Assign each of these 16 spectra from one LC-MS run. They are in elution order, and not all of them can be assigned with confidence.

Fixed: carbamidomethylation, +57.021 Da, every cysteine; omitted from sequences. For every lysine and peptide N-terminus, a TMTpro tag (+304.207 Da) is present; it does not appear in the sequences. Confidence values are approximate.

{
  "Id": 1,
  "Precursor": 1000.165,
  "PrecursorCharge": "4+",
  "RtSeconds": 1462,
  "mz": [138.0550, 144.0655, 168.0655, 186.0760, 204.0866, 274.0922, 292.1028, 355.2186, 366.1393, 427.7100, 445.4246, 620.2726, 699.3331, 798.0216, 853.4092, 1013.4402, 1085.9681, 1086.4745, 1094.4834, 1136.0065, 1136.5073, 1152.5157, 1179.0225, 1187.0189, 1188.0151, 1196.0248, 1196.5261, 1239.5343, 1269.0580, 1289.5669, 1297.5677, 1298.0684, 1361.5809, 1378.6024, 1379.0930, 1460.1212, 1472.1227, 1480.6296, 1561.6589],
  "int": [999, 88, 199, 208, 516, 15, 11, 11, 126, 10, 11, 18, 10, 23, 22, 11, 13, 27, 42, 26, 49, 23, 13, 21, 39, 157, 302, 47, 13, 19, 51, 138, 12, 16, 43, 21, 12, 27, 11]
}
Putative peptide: GPNCSEPECPGNCHLR with an N-glycan of about 1810 Da, composition not settled, high, 90%
Peaks accounted for: ox HexNAc fragment = 138.0550 | ox HexNAc fragment = 144.0655 | ox HexNAc-2H2O = 168.0655 | ox HexNAc-H2O = 186.0760 | ox HexNAc = 204.0866 | ox HexHexNAc = 366.1393 | y10++ = 620.2726 | y5 = 699.3331 | y7 = 853.4092 | y8 = 1013.4402 | Y0++ = 1094.4834 | Y1++ = 1196.0248 | Y1++ isotope = 1196.5261 | y10 = 1239.5343 | Y1+Fuc++ = 1269.0580 | Y2++ = 1297.5677 | Y2++ isotope = 1298.0684 | Y3++ = 1378.6024 | Y3++ isotope = 1379.0930

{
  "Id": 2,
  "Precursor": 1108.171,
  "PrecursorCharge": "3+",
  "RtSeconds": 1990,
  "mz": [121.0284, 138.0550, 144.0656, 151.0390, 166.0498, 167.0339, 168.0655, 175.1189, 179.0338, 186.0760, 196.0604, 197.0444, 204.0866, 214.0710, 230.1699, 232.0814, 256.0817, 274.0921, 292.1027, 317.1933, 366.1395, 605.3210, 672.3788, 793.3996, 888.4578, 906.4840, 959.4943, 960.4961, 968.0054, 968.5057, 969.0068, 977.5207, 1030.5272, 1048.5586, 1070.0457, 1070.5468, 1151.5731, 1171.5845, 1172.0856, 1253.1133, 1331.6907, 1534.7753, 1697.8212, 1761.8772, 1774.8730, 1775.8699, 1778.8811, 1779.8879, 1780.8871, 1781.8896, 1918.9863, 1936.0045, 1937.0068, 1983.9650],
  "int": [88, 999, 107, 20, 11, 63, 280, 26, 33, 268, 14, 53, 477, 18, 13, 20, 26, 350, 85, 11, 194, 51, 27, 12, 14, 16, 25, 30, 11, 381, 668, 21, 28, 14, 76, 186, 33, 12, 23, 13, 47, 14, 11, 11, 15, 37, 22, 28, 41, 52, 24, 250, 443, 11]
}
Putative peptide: GQDSTIAASEQQVAAR plus O-linked sugar of composition HexNAc3Hex3NeuAc1 (+1386.492 Da), site not determined, high, 90%
Peaks accounted for: ox HexNAc fragment = 138.0550 | ox HexNAc fragment = 144.0656 | ox HexNAc-2H2O = 168.0655 | y1 = 175.1189 | ox HexNAc-H2O = 186.0760 | ox HexNAc = 204.0866 | ox NeuAc-H2O = 274.0921 | ox NeuAc = 292.1027 | y3 = 317.1933 | ox HexHexNAc = 366.1395 | b3 = 605.3210 | y6 = 672.3788 | b5 = 793.3996 | y8 = 888.4578 | b6 = 906.4840 | y9 = 959.4943 | b7-NH3 = 960.4961 | Y0++ = 968.5057 | Y0++ isotope = 969.0068 | b7 = 977.5207 | y10 = 1030.5272 | b8 = 1048.5586 | Y1++ = 1070.0457 | Y1++ isotope = 1070.5468 | y13 = 1331.6907 | Y0 = 1936.0045 | Y0 isotope = 1937.0068

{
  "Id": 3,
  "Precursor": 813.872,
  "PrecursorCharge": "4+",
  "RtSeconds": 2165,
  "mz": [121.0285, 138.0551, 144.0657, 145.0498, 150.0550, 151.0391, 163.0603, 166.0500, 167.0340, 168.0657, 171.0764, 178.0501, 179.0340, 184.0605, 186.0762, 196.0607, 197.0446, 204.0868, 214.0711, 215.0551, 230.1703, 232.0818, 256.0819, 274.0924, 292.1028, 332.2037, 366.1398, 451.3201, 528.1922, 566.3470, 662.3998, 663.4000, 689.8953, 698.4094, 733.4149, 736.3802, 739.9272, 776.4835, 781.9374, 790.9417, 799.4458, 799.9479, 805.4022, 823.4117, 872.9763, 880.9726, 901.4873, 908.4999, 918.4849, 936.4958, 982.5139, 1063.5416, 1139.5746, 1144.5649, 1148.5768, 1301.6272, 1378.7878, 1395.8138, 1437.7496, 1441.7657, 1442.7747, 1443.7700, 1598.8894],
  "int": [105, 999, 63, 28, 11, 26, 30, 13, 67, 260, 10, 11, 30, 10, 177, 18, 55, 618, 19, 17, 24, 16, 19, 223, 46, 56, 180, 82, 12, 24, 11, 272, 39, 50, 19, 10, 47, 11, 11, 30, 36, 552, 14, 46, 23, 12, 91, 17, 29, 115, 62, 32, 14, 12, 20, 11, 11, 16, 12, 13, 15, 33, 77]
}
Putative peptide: N(+1856.66)NSIPDK, high, 90%
Peaks accounted for: ox HexNAc fragment = 138.0551 | ox HexNAc fragment = 144.0657 | ox HexNAc-2H2O = 168.0657 | ox HexNAc-H2O = 186.0762 | ox HexNAc = 204.0868 | ox NeuAc-H2O = 274.0924 | ox NeuAc = 292.1028 | y3++ = 332.2037 | ox HexHexNAc = 366.1398 | y1 = 451.3201 | ox Hex2HexNAc = 528.1922 | y2 = 566.3470 | y3 = 663.4000 | Y0++ = 698.4094 | b4 = 733.4149 | y4 = 776.4835 | Y1++ = 799.9479 | Y1+Fuc++ = 872.9763 | Y2++ = 901.4873 | Y3++ = 982.5139 | Y4++ = 1063.5416 | Y5++ = 1144.5649 | Y0 = 1395.8138 | Y1 = 1598.8894

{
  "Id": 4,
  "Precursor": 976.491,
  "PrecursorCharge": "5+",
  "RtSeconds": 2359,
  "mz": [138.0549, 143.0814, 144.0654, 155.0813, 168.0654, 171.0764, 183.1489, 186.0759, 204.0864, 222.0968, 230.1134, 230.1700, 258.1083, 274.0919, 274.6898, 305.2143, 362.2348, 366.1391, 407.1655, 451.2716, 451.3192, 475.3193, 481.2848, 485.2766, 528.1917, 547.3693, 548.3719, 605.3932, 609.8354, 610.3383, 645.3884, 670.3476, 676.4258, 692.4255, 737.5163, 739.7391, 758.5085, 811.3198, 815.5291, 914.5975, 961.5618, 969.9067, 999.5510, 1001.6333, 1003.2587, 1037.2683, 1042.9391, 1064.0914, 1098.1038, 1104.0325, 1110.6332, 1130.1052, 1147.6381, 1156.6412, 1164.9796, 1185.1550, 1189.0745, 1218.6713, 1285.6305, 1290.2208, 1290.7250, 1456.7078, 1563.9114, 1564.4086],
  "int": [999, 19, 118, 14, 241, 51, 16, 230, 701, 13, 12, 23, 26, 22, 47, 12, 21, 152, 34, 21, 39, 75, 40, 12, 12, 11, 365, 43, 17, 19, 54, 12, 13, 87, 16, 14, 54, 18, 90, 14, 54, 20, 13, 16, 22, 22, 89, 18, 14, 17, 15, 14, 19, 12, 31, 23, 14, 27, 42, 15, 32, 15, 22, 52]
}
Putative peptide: KLHINHNNLTESVGPLPK plus an N-glycan near 1955 Da; its composition is open, high, 90%
Peaks accounted for: ox HexNAc fragment = 138.0549 | ox HexNAc fragment = 144.0654 | internal-GP = 155.0813 | ox HexNAc-2H2O = 168.0654 | ox HexNAc-H2O = 186.0759 | ox HexNAc = 204.0864 | ox NeuAc-H2O = 274.0919 | y2++ = 274.6898 | intact tag = 305.2143 | ox HexHexNAc = 366.1391 | y1 = 451.3192 | ox Hex2HexNAc = 528.1917 | y2 = 548.3719 | b6++ = 676.4258 | b1 = 737.5163 | y4 = 758.5085 | y5 = 815.5291 | y6 = 914.5975 | y7 = 1001.6333 | Y1+++ = 1042.9391 | Y2+++ = 1110.6332 | Y4+++ = 1218.6713 | Y1++ = 1563.9114 | Y1++ isotope = 1564.4086

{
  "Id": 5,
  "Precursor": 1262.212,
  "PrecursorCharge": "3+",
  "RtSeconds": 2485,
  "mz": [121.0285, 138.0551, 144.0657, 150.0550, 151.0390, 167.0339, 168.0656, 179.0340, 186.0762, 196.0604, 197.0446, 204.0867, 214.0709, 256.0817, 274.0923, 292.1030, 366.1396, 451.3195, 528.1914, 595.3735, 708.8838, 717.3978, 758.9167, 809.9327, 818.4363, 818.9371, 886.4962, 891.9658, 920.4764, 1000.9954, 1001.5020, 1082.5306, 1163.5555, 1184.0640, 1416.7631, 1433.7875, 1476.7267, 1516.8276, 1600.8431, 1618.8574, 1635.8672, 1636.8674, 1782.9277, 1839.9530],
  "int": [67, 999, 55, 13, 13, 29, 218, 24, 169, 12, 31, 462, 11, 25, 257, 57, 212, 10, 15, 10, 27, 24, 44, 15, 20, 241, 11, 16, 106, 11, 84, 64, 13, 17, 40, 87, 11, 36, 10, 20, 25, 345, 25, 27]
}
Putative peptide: EN(+2350.83)GSFSGK, high, 90%
Peaks accounted for: ox HexNAc fragment = 138.0551 | ox HexNAc fragment = 144.0657 | ox HexNAc-2H2O = 168.0656 | ox HexNAc-H2O = 186.0762 | ox HexNAc = 204.0867 | ox NeuAc-H2O = 274.0923 | ox NeuAc = 292.1030 | ox HexHexNAc = 366.1396 | y1 = 451.3195 | ox Hex2HexNAc = 528.1914 | y3 = 595.3735 | Y0++ = 717.3978 | Y1++ = 818.9371 | y6 = 886.4962 | Y1+Fuc++ = 891.9658 | Y2++ = 920.4764 | Y3++ = 1001.5020 | Y4++ = 1082.5306 | Y5++ = 1163.5555 | Y0 = 1433.7875 | Y1 = 1636.8674 | Y1+Fuc = 1782.9277 | Y2 = 1839.9530

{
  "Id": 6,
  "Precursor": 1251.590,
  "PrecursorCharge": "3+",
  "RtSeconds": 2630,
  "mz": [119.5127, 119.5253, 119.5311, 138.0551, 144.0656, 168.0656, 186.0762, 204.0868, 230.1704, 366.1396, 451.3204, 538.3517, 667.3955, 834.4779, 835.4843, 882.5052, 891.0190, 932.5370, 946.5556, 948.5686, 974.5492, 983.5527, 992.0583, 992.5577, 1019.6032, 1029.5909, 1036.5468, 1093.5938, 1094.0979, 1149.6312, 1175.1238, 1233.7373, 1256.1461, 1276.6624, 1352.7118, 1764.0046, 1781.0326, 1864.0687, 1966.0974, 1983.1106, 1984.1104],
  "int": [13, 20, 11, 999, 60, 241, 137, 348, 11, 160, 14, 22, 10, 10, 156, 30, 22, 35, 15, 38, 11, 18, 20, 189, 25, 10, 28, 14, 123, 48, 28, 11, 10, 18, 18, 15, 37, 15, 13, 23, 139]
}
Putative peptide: NETLALPAESK, glycosylated (about 1972 Da of glycan, composition uncertain), high, 90%
Peaks accounted for: ox HexNAc fragment = 138.0551 | ox HexNAc fragment = 144.0656 | ox HexNAc-2H2O = 168.0656 | ox HexNAc-H2O = 186.0762 | ox HexNAc = 204.0868 | ox HexHexNAc = 366.1396 | y1 = 451.3204 | y2 = 538.3517 | y3 = 667.3955 | y5 = 835.4843 | Y0++ = 891.0190 | b6 = 946.5556 | y6 = 948.5686 | Y1++ = 992.5577 | y7 = 1019.6032 | Y2++ = 1094.0979 | Y3++ = 1175.1238 | y9 = 1233.7373 | Y4++ = 1256.1461 | Y0 = 1781.0326 | Y1 = 1984.1104

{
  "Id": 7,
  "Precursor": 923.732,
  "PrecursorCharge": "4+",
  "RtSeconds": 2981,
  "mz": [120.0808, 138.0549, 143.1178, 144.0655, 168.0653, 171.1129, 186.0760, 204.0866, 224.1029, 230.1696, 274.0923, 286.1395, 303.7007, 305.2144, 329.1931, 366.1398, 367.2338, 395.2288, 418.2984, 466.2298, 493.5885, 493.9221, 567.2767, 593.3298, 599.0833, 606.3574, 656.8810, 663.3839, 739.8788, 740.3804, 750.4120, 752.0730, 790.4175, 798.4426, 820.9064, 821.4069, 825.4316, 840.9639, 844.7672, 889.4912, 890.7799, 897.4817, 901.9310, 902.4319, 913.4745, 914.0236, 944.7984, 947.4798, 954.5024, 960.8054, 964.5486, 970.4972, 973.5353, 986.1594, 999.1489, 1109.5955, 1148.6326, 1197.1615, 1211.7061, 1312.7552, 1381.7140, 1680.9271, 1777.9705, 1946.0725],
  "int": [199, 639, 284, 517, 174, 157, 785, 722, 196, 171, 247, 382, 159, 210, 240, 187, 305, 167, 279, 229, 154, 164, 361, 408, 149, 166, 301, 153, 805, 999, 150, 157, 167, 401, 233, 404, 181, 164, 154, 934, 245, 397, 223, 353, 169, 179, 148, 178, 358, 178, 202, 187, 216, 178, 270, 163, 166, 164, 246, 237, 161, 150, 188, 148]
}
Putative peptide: no peptide assigned

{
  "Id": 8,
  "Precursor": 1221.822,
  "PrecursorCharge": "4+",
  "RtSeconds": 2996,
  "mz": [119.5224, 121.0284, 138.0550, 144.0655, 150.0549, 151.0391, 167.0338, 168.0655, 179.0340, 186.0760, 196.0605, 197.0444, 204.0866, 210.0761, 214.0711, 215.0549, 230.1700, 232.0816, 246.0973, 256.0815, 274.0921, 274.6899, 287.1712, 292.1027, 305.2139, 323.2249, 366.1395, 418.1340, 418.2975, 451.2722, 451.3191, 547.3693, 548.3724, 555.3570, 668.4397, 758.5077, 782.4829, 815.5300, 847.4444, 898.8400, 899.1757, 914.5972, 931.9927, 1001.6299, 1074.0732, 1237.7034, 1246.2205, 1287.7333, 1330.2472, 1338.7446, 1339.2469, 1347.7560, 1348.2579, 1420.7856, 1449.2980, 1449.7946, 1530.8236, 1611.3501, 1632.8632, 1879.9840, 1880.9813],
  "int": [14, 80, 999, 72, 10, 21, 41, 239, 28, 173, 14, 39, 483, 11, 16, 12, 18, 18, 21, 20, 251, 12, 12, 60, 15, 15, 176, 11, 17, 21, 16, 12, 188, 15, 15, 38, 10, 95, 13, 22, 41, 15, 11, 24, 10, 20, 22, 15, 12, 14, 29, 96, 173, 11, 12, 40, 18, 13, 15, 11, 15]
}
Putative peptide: LHINHNN(+2391.86)LTESVGPLPK at M+1, high, 90%
Peaks accounted for: ox HexNAc fragment = 138.0550 | ox HexNAc fragment = 144.0655 | ox HexNAc-2H2O = 168.0655 | ox HexNAc-H2O = 186.0760 | ox HexNAc = 204.0866 | ox NeuAc-H2O = 274.0921 | y2++ = 274.6899 | ox NeuAc = 292.1027 | intact tag = 305.2139 | ox HexHexNAc = 366.1395 | b1 = 418.2975 | b5-H2O++ = 451.2722 | y1 = 451.3191 | y2 = 548.3724 | b2 = 555.3570 | b3 = 668.4397 | y4 = 758.5077 | b4 = 782.4829 | y5 = 815.5300 | Y1+++ = 898.8400 | Y1+++ isotope = 899.1757 | y6 = 914.5972 | y7 = 1001.6299 | Y0++ = 1246.2205 | Y1++ = 1347.7560 | Y1++ isotope = 1348.2579 | Y1+Fuc++ = 1420.7856 | Y2++ = 1449.2980 | Y2++ isotope = 1449.7946 | Y4++ = 1611.3501

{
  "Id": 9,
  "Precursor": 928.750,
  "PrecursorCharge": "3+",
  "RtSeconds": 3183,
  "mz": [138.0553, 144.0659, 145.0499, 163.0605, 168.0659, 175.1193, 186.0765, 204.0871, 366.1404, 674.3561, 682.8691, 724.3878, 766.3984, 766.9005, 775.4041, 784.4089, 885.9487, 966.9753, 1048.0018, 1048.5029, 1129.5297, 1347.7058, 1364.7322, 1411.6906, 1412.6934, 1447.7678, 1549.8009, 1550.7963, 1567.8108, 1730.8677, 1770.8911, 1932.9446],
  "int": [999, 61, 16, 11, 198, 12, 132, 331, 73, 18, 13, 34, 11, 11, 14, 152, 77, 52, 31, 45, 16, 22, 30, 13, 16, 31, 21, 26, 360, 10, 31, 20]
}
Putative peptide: unidentified

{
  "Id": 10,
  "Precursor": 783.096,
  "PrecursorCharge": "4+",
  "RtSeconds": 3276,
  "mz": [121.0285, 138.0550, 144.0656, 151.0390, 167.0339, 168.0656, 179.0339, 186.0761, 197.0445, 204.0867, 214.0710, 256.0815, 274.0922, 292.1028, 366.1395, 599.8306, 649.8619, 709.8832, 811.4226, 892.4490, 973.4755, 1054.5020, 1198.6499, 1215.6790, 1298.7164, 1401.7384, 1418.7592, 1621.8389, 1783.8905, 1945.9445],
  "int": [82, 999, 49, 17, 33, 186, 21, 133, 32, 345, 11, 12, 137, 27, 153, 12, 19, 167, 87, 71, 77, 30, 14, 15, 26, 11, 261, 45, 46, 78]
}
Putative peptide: unidentified

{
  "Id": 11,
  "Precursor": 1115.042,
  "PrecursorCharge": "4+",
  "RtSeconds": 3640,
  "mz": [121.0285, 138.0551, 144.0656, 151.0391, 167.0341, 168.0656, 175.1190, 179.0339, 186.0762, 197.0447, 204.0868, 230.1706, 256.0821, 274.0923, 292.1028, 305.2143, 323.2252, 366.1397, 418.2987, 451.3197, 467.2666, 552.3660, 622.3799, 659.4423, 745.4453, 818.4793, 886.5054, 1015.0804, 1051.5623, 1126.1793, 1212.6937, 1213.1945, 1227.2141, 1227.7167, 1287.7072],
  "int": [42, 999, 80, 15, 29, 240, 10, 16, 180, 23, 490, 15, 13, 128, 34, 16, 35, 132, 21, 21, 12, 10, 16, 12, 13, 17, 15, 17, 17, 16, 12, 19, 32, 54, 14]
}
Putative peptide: none found

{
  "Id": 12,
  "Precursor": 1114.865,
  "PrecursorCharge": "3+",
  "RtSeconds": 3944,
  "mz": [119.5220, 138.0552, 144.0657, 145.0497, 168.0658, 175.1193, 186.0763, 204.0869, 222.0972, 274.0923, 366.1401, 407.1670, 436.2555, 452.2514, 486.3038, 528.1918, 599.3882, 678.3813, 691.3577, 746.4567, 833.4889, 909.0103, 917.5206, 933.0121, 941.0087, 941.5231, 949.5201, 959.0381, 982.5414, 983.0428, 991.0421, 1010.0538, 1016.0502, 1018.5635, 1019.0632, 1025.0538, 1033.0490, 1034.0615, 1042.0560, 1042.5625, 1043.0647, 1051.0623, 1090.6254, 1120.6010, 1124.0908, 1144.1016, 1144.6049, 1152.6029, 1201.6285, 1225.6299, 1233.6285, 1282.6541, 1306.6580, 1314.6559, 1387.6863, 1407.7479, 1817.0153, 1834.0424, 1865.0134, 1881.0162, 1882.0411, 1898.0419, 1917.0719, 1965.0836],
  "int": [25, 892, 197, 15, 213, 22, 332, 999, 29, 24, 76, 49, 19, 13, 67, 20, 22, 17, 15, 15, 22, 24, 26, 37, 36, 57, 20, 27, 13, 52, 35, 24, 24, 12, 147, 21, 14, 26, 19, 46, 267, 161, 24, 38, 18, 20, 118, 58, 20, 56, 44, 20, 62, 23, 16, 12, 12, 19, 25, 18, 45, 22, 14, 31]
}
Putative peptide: MIEN(+1460.53)GSLSFLPTLR, high, 90%
Peaks accounted for: ox HexNAc fragment = 138.0552 | ox HexNAc fragment = 144.0657 | ox HexNAc-2H2O = 168.0658 | y1 = 175.1193 | ox HexNAc-H2O = 186.0763 | ox HexNAc = 204.0869 | ox HexHexNAc = 366.1401 | b1 = 436.2555 | y4 = 486.3038 | ox Hex2HexNAc = 528.1918 | y5 = 599.3882 | b3 = 678.3813 | y6 = 746.4567 | y7 = 833.4889 | Y0++ = 941.5231 | Y1++ = 1043.0647 | y10 = 1090.6254 | Y2++ = 1144.6049 | Y3++ = 1225.6299 | Y4++ = 1306.6580 | Y5++ = 1387.6863 | Y0 = 1882.0411

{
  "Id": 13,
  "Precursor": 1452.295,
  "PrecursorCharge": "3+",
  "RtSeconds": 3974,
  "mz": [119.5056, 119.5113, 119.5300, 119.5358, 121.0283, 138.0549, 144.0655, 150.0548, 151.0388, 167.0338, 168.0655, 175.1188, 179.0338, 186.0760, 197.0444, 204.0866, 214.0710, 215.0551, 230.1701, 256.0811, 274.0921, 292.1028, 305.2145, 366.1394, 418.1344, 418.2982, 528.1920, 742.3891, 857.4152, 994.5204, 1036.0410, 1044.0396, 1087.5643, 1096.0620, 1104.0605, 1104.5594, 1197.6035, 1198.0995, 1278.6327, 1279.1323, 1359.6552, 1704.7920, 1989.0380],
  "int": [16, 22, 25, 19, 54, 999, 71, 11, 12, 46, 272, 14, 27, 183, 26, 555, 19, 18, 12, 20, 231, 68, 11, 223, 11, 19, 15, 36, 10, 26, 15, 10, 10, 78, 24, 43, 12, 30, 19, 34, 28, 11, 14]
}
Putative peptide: LAN(+2366.83)LTQGEDQYYLR, high, 90%
Peaks accounted for: ox HexNAc fragment = 138.0549 | ox HexNAc fragment = 144.0655 | ox HexNAc-2H2O = 168.0655 | y1 = 175.1188 | ox HexNAc-H2O = 186.0760 | ox HexNAc = 204.0866 | ox NeuAc-H2O = 274.0921 | ox NeuAc = 292.1028 | intact tag = 305.2145 | ox HexHexNAc = 366.1394 | b1 = 418.2982 | ox Hex2HexNAc = 528.1920 | y5 = 742.3891 | y6 = 857.4152 | Y0++ = 994.5204 | Y1++ = 1096.0620 | Y2++ = 1197.6035 | Y2++ isotope = 1198.0995 | Y3++ = 1278.6327 | Y3++ isotope = 1279.1323 | Y4++ = 1359.6552

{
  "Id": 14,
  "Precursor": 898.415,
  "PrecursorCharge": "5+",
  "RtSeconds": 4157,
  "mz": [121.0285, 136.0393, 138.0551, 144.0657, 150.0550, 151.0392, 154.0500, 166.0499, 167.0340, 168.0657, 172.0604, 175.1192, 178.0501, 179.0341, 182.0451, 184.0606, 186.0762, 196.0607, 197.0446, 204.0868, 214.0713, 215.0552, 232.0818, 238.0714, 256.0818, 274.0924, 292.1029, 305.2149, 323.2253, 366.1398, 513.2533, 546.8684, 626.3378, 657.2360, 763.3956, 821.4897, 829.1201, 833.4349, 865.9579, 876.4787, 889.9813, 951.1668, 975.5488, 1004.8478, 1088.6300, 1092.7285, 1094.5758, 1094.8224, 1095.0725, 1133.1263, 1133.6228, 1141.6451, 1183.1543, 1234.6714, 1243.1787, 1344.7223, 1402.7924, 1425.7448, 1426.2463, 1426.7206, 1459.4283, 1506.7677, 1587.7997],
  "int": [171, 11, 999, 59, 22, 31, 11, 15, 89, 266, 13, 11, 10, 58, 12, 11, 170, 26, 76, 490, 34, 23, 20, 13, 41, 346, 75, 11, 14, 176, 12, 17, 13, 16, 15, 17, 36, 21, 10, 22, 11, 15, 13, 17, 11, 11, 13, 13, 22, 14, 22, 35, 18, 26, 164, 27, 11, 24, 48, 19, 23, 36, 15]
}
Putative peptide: NSFN(+2204.77)ISNLLVLHLSHNR at M+1, high, 90%
Peaks accounted for: ox HexNAc fragment = 138.0551 | ox HexNAc fragment = 144.0657 | ox HexNAc-2H2O = 168.0657 | y1 = 175.1192 | ox HexNAc-H2O = 186.0762 | ox HexNAc = 204.0868 | ox NeuAc-H2O = 274.0924 | ox NeuAc = 292.1029 | intact tag = 305.2149 | ox HexHexNAc = 366.1398 | y4 = 513.2533 | y5 = 626.3378 | ox HexHexNAcNeuAc = 657.2360 | y6 = 763.3956 | Y1+++ = 829.1201 | y7 = 876.4787 | y8 = 975.5488 | Y4+++ = 1004.8478 | y9 = 1088.6300 | Y0++ = 1141.6451 | Y1++ = 1243.1787 | Y2++ = 1344.7223 | y12 = 1402.7924 | Y3++ = 1425.7448 | Y3++ isotope = 1426.2463 | Y4++ = 1506.7677 | Y5++ = 1587.7997

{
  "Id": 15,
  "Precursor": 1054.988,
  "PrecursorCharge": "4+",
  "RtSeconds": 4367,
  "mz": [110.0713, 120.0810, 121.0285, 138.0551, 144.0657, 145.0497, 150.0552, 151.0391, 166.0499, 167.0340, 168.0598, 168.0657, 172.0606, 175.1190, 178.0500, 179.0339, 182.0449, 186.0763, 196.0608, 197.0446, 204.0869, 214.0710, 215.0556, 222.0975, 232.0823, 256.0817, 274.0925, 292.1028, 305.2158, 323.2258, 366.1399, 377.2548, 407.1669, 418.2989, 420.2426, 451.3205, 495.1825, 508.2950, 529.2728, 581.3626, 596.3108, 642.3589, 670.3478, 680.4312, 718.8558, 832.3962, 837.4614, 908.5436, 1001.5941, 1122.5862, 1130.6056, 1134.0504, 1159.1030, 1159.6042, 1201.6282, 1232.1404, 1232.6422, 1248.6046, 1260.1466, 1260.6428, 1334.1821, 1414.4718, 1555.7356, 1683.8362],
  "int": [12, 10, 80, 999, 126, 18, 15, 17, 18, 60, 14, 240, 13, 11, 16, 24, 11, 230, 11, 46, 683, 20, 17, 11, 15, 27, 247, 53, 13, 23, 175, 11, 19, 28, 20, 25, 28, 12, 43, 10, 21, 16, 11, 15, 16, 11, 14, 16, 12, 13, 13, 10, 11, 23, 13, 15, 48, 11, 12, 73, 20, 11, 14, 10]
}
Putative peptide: IYVLDGTQN(+1954.70)DTAFVFPR at M+2, high, 90%
Peaks accounted for: imm. F = 120.0810 | ox HexNAc fragment = 138.0551 | ox HexNAc fragment = 144.0657 | ox HexNAc-2H2O = 168.0657 | y1 = 175.1190 | ox HexNAc-H2O = 186.0763 | ox HexNAc = 204.0869 | ox NeuAc-H2O = 274.0925 | ox NeuAc = 292.1028 | intact tag = 305.2158 | ox HexHexNAc = 366.1399 | b1 = 418.2989 | b2 = 581.3626 | b3 = 680.4312 | y7 = 837.4614 | b5 = 908.5436 | Y0++ = 1130.6056 | Y1++ = 1232.1404 | Y1++ isotope = 1232.6422

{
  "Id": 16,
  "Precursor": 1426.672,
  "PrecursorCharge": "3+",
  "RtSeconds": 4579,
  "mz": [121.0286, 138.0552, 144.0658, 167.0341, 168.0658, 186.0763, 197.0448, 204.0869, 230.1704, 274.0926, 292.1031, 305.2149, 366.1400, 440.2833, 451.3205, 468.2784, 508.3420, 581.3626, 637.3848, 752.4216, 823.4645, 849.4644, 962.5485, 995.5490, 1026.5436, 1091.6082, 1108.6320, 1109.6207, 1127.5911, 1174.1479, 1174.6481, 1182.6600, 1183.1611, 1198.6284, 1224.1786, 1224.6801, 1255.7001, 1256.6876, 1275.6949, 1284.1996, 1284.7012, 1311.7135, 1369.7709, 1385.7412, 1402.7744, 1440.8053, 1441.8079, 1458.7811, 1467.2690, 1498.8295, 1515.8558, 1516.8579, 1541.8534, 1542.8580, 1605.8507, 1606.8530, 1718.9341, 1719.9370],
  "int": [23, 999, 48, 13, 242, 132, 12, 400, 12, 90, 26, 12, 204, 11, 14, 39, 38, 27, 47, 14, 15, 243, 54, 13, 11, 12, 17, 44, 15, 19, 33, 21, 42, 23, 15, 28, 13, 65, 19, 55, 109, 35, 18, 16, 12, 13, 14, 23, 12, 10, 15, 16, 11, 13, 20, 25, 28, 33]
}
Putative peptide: YLGN(+1913.68)ATAIFFLPDEGK, high, 90%
Peaks accounted for: ox HexNAc fragment = 138.0552 | ox HexNAc fragment = 144.0658 | ox HexNAc-2H2O = 168.0658 | ox HexNAc-H2O = 186.0763 | ox HexNAc = 204.0869 | ox NeuAc-H2O = 274.0926 | ox NeuAc = 292.1031 | intact tag = 305.2149 | ox HexHexNAc = 366.1400 | a1 = 440.2833 | y1 = 451.3205 | b1 = 468.2784 | y2 = 508.3420 | b2 = 581.3626 | y3 = 637.3848 | b4 = 752.4216 | b5 = 823.4645 | y5 = 849.4644 | y6 = 962.5485 | b7 = 995.5490 | b8-NH3 = 1091.6082 | b8 = 1108.6320 | y7 = 1109.6207 | Y0++ = 1182.6600 | Y0++ isotope = 1183.1611 | b9 = 1255.7001 | y8 = 1256.6876 | Y1++ = 1284.1996 | Y1++ isotope = 1284.7012 | y9 = 1369.7709 | b10-NH3 = 1385.7412 | b10 = 1402.7744 | y10 = 1440.8053 | y10 isotope = 1441.8079 | b11-NH3 = 1498.8295 | b11 = 1515.8558 | b11 isotope = 1516.8579 | y11 = 1541.8534 | y11 isotope = 1542.8580

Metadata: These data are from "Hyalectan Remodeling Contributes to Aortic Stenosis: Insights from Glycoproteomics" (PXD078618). The sample comes from Homo sapiens. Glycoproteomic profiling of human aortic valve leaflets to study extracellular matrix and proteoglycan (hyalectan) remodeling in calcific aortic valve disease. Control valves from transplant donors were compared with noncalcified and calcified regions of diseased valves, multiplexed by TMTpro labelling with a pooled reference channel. The sample: material: aortic valve leaflet; extract: guanidine HCl extract, glycopeptide enriched (HILIC-Z); multiplexed groups: control valve, noncalcified and calcified regions of diseased valve, pooled reference. Protease used: trypsin. Spectra were recorded on Orbitrap Ascend using HCD fragmentation.